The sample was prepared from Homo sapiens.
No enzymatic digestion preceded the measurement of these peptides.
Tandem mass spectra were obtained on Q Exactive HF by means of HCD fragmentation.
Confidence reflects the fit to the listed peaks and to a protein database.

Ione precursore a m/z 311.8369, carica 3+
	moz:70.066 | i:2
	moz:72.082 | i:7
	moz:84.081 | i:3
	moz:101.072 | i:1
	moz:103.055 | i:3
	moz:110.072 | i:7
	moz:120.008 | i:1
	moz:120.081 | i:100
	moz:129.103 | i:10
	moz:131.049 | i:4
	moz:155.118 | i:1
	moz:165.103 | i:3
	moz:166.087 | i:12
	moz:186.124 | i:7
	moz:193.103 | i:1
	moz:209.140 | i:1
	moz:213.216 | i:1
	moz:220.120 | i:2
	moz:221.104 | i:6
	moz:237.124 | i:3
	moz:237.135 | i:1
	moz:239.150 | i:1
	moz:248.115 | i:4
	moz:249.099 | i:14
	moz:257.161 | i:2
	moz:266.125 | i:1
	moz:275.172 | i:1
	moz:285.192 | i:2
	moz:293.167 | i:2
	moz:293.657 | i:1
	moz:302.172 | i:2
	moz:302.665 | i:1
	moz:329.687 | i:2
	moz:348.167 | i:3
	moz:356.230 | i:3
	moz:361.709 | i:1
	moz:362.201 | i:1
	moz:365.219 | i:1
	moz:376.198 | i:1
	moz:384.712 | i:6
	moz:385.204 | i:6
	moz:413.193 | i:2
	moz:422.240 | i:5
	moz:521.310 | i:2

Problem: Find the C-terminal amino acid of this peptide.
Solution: Phenylalanine, i.e. F.

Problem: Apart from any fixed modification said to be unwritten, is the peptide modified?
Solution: The answer is no.

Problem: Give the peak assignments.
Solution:
166.087: y1 +F
237.124: y2 +A
365.219: y3 +K
422.240: y4 +G
521.310: y5 +V
329.687: y6^2+ +H
413.193: b3 +FQH
384.712: b7^2+
376.198: b7-NH3^2+
186.124: internal GK
209.140: internal HV-CO
237.135: internal HV
257.161: internal GKA
266.125: internal QH
285.192: internal VGK
356.230: internal VGKA
72.082: imm. V
84.081: imm. K-NH3
101.072: imm. Q
110.072: imm. H
120.081: imm. F

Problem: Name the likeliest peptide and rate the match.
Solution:
1) FQHVGKAF (prob. 0.99)

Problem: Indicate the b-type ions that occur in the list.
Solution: b3 and b7.

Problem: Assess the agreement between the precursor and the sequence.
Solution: Expected m/z 311.8362; deviation +2.2 ppm.

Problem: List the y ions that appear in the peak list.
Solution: y1, y2, y3, y4, y5 and y6.

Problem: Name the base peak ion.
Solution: The peak at m/z 120.081 is assigned to imm. F, which represents the immonium ion of phenylalanine.